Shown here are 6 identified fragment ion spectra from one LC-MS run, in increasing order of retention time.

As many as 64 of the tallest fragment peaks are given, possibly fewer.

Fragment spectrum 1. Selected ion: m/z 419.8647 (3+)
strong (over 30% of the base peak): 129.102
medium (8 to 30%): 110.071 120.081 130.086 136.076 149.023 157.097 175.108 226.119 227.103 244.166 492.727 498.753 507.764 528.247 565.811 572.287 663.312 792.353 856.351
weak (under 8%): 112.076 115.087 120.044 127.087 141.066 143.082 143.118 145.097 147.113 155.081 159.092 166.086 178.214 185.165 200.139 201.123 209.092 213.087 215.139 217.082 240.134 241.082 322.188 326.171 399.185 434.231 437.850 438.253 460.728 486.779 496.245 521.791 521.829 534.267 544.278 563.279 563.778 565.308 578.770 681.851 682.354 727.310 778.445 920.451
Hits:
1) TTAKEEM(ox)ERF | 99%
Peak labels:
120.081,imm. F
166.086,y1
175.108,a2
226.119,y3 2+
322.188,y2
460.728,y7-CH4SO 2+
492.727,y7 2+
496.245,y8-CH4SO 2+
528.247,y8 2+
534.267,y4-CH4SO
578.770,y9 2+
663.312,y5-CH4SO
727.310,y5
792.353,y6-CH4SO
856.351,y6
920.451,y7-CH4SO

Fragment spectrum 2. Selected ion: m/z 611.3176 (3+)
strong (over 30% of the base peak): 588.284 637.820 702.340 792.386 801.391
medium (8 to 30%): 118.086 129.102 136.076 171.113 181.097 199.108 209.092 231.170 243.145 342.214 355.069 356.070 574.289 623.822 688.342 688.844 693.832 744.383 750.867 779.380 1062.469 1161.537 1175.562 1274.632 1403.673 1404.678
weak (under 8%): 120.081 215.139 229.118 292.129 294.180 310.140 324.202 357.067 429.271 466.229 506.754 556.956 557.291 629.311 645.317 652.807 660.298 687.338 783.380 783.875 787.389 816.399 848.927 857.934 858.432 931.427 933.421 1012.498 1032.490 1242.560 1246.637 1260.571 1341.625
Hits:
1) GGKVMDRPGNYVEPTIV | 99%
Peak labels:
118.086,y1
136.076,imm. Y
171.113,PT-CO internal
181.097,PT-H2O internal
199.108,PT internal
215.139,TI internal
229.118,VE internal
231.170,y2
243.145,b3
324.202,b4-H2O
342.214,b4
429.271,y4
506.754,b10 2+
588.284,b6
629.311,b12-NH3 2+
637.820,b12 2+
660.298,PGNYVE internal
693.832,b13-NH3 2+
702.340,b13 2+
744.383,b7
750.867,b14 2+
792.386,b15-H2O 2+
801.391,b15 2+
848.927,b16-H2O 2+
857.934,b16 2+
858.432,b16 2+ isotope
1012.498,b10
1175.562,b11
1246.637,a12
1274.632,b12
1403.673,b13
1404.678,b13 isotope

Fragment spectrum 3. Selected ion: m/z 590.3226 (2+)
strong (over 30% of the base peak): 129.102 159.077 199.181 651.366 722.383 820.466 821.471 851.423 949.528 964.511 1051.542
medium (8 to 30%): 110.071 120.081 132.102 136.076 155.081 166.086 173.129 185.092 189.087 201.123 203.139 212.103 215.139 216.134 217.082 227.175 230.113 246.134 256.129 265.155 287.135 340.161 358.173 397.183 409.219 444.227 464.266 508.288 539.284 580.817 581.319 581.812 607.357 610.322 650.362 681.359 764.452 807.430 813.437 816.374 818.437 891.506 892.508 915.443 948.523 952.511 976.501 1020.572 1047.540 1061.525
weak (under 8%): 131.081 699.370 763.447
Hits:
1) KSLEDVVRAY | 99%
Peak labels:
136.076,imm. Y
216.134,b2
409.219,y3
464.266,b8 2+
508.288,y4
581.319,precursor-H2O 2+
581.812,precursor-NH3 2+
607.357,y5
722.383,y6
851.423,y7
964.511,y8
1051.542,y9
Probable co-eluting peptide: TGAGAGLGRAYAL, 2+, precursor 589.32. Ions: y1 132.102, b2 159.077, y2 203.139, b3 230.113, b4 287.135, b5 358.173, y6 650.362, y7 763.447, y8 820.466, y9 891.506, y10 948.523

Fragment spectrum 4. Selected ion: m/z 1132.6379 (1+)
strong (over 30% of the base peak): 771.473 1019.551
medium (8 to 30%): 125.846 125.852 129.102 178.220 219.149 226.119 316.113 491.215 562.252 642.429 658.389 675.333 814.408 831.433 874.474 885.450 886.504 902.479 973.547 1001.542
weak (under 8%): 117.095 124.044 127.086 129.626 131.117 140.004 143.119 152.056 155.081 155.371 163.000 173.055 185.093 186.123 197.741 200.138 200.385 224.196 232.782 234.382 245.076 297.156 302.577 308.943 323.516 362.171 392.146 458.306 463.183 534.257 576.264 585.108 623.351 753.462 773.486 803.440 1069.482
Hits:
1) VFDEAIRAVL | 99%
Peak labels:
219.149,a2
245.076,DE internal
316.113,DEA internal
362.171,b3
392.146,FDE internal
458.306,y4
463.183,FDEA internal
491.215,b4
534.257,a5
562.252,b5
642.429,y6
675.333,b6
753.462,y7-H2O
771.473,y7
803.440,a7
814.408,b7-NH3
831.433,b7
874.474,a8
885.450,b8-NH3
886.504,y8
902.479,b8
973.547,a9
1001.542,b9

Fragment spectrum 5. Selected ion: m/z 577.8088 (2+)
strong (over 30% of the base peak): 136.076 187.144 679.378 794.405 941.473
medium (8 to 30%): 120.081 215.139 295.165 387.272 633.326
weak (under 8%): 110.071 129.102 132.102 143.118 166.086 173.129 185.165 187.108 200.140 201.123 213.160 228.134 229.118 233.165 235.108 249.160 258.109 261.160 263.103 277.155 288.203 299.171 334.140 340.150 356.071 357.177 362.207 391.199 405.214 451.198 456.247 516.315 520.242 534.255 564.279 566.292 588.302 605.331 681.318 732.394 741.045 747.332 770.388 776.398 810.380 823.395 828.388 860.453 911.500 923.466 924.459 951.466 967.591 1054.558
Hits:
1) YIQEVVQYI | 99%
Peak labels:
132.102,y1
136.076,imm. Y
249.160,a2
277.155,b2
295.165,y2
405.214,b3
534.255,b4
605.331,a5
633.326,b5
732.394,b6
860.453,b7

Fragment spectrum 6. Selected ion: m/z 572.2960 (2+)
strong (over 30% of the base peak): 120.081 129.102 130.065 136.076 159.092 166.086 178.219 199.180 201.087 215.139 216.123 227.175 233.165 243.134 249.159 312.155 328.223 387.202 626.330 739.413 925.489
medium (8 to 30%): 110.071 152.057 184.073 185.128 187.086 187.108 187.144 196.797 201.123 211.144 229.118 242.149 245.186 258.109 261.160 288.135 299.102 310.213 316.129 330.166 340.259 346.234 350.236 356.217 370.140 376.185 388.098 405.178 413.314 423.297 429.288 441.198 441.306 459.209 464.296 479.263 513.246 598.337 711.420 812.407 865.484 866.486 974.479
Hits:
1) FLDHLIWEA | 99%
Peak labels:
110.071,imm. H
120.081,imm. F
159.092,imm. W
201.087,y2-H2O
233.165,a2
261.160,b2
376.185,b3
405.178,y3
479.263,LDHL internal
513.246,b4
598.337,a5
626.330,b5
711.420,a6
739.413,b6
925.489,b7

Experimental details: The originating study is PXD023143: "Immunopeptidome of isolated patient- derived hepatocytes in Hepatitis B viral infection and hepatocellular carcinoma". The biological material was derived from Homo sapiens. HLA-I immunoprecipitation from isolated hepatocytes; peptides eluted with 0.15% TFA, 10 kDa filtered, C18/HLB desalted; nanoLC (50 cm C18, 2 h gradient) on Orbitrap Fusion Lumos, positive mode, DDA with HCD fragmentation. Sample conditions: extract: HLA-I bound peptides (immunoprecipitation). Note that the peptides were measured with no protease digestion. Instrument = Orbitrap Fusion Lumos; fragmentation = HCD.